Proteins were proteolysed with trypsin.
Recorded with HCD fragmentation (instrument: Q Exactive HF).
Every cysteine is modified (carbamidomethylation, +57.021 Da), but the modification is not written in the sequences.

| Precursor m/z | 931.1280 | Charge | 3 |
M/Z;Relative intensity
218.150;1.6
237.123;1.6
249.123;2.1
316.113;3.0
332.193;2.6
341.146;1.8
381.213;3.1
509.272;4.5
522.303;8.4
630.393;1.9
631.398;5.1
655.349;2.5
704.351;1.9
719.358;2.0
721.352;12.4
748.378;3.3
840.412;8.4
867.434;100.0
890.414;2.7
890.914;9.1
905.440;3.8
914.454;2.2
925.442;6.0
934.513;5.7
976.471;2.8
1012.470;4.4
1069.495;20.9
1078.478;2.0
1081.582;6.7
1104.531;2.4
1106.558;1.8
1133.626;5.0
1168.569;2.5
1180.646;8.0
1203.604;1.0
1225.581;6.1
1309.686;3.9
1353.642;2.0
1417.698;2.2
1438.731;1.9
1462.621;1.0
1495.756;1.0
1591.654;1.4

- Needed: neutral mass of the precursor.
  Computed: 2790.362 Da. Method: (m/z − 1.00728) × 3.

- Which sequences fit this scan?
  ALLSQGHQVFVEEGAGVGSGFPDGAYAK - firm

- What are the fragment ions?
  y11 (1069.495), y7 (721.352), b11 (1180.646), b10 (1081.582), y13 (1225.581), y9 (925.442), b9 (934.513), y5 (509.272), y10 (1012.470), b12 (1309.686), b14^2 (748.378), y3 (381.213), EEG internal (316.113), y12 (1168.569), b12^2 (655.349), y15 (1353.642), b13 (1438.731), PDGA internal (341.146), y2 (218.150), b14 (1495.756)

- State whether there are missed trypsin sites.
  Count: 0.

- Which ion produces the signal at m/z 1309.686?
  The ion b12 gives the peak at m/z 1309.686; it corresponds to the first 12 residues (ALLSQGHQVFVE), charge 1+.

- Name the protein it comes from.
  Alanine dehydrogenase (sll1682, P72775), residues 25 to 52.